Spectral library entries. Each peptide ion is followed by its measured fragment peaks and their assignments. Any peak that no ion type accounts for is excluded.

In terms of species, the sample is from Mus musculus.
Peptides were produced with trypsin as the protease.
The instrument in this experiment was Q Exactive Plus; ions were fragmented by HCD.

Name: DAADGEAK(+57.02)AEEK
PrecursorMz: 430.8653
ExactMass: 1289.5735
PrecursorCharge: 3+
102.0554(124) "immonium E"
129.1023(369) "y1-H2O"
130.0867(160) "y1-NH3"
147.1129(347) "y1"
159.0765(999) "a2"
169.0618(69) "b2-H2O"
187.0713(584) "b2"
258.1451(123) "y2-H2O"
276.1555(98) "y2"
366.6984(118) "y6(2+)"
459.7284(161) "y8(2+)"
476.2341(99) "y4"
517.2463(184) "y9(2+)"
552.7575(118) "y10(2+)"
661.3492(107) "y5"
732.3887(224) "y6"
918.4427(98) "y8"
$$$$
Confidence: 90%